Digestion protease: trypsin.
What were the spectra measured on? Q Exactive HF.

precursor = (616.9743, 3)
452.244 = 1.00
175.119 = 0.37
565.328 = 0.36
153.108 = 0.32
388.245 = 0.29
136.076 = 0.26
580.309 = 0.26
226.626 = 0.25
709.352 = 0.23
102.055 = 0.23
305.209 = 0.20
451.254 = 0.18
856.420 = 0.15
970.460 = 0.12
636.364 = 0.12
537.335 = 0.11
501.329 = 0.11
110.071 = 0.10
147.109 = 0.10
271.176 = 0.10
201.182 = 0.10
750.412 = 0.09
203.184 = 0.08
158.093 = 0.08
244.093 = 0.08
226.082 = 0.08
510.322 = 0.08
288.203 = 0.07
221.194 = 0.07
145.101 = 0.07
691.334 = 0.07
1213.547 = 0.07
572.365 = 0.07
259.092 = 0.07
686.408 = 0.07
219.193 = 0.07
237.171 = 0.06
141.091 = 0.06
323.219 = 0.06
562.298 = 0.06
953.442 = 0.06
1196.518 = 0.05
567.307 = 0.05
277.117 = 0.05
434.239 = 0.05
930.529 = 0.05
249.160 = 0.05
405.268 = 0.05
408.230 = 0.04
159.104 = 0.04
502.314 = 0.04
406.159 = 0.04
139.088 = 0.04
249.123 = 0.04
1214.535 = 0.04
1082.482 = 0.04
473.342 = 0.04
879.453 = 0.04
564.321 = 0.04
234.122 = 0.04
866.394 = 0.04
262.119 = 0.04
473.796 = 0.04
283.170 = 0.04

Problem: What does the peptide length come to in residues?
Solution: Its length is 12 residues.

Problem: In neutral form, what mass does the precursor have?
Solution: 1847.901 Da [(m/z − 1.00728) × 3].

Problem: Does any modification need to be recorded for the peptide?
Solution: Yep: an iTRAQ 8-plex tag on the N-terminus and oxidation on M1.

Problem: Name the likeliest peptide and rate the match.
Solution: {"(+304.21)-M(+15.99)LANENFEEYLR": "99%"}

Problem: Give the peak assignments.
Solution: immonium E (102.055); immonium Y (136.076); y1-NH3 (158.093); y1 (175.119); int. NE-H2O (226.082); int. NF-CO (234.122); int. NE (244.093); int. FE-CO (249.123); int. EE (259.092); int. NF (262.119); y2-NH3 (271.176); int. FE (277.117); y2 (288.203); int. FEE (406.159); y3-NH3 (434.239); b1 (452.244); a2 (537.335); y4-H2O (562.298); b2 (565.328); y4 (580.309); b3 (636.364); y5-H2O (691.334); y5 (709.352); b4 (750.412); y6 (856.420); b5 (879.453); y7-NH3 (953.442); y7 (970.460); y8-NH3 (1082.482); y9-NH3 (1196.518); y9 (1213.547)